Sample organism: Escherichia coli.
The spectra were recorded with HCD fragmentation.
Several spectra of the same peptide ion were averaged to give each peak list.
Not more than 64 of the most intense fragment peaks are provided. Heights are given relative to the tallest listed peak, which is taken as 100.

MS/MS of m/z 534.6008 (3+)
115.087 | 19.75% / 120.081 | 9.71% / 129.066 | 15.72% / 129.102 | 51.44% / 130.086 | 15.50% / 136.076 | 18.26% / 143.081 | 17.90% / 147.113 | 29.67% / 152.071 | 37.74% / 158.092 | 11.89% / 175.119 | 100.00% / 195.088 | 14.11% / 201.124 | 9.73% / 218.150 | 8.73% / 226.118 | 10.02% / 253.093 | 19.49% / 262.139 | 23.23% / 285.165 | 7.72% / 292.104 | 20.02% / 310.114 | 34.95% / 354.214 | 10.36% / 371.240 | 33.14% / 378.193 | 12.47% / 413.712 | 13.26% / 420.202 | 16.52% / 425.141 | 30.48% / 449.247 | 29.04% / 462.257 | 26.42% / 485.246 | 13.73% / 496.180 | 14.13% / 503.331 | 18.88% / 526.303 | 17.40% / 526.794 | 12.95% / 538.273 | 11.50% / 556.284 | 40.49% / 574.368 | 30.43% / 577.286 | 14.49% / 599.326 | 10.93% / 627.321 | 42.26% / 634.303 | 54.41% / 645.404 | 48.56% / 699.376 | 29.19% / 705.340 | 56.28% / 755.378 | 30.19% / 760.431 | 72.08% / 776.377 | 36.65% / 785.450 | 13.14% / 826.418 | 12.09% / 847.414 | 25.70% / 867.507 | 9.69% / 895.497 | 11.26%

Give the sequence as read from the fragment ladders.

For precursor m/z 534.6008 and charge 3+: neutral mass 1600.781 Da.

y series, read from the C-terminus, starting from water plus a proton (19.018):
y1 147.113: +128.095 = K
y2 262.139: +115.026 = D
y4 462.257: +200.118 = a gap that could be L/I + S, or T + V
y5 577.286: +115.029 = D
y6 634.303: +57.017 = G
y7 705.340: +71.037 = A
y8 776.377: +71.037 = A
y9 847.414: +71.037 = A
Difference between MH+ and the last y ion: 754.37 = an unassigned stretch

Start at 1.007 (a proton) and follow the b series from the N-terminus:
b? 485.246: +484.239 = an unassigned stretch
b? 556.284: +71.038 = A
b? 627.321: +71.037 = A
b? 755.378: +128.057 = Q
b? 826.418: +71.040 = A

Reading, N- to C-terminus: [484.239 Da]AAQAAAGD[200.118 Da]DK (unresolved stretches are given as masses).

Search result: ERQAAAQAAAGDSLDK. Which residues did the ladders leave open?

484.239: ERQA, 484.239 by calculation
200.118: SL, 200.116 by calculation
Calculated mass 1600.781 Da; observed 1600.781 Da.

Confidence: high, 99%
Explained peaks: 147.113 [y1]; 262.139 [y2]; 462.257 [y4]; 577.286 [y5]; 634.303 [y6]; 705.340 [y7]; 776.377 [y8]; 847.414 [y9]; 485.246 [b4]; 556.284 [b5]; 627.321 [b6]; 755.378 [b7]; 378.193 [b7 2+]; 826.418 [b8]; 413.712 [b8 2+]; 129.102 [y1-H2O]; 130.086 [y1-NH3]; 538.273 [b5-H2O]; 599.326 [a6]